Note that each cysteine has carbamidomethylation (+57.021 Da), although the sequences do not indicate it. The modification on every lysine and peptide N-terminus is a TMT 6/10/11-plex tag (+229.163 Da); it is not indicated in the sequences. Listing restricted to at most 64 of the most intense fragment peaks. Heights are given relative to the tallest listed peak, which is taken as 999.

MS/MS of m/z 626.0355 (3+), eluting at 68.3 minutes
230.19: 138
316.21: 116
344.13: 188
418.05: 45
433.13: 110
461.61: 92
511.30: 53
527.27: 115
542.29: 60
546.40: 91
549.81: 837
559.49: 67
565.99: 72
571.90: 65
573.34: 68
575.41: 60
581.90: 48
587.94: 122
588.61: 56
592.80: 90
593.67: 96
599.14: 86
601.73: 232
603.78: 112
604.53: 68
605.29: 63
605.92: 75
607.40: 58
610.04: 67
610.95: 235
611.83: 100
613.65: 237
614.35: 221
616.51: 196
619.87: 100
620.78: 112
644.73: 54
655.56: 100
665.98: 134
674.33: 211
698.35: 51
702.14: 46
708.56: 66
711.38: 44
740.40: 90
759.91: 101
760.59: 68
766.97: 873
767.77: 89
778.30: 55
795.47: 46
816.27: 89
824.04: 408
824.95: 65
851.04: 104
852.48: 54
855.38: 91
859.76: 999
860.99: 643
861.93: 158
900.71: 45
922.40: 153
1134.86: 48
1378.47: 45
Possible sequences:
1) NPTISLVPEQIGK and a sodium ion in place of a proton (+21.982 Da), position not fixed by the fragments - 90%
Measured neutral mass: 1875.085 Da
Peak labels:
m/z 766.97: y12++
m/z 601.73: b9++
m/z 674.33: y4
m/z 344.13: b1
m/z 922.40: y6
m/z 665.98: b10++
m/z 316.21: a1
m/z 433.13: y2
m/z 655.56: b4
m/z 461.61: y6++
m/z 546.40: y3
m/z 855.38: b6
m/z 592.80: b9-H2O++
m/z 542.29: b3
m/z 511.30: y7++

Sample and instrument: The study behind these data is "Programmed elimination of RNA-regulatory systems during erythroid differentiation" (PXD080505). Species listed for the study: Homo sapiens and Mus musculus. The sample: material: sorted blood reticulocytes; method: TMT multiplexed, SPS-MS3 with FAIMS; fraction: BPRP fraction 10. Proteins were proteolysed with trypsin. Fragmentation used: CID. Fragments were measured at unit resolution, so match them within 0.5 m/z.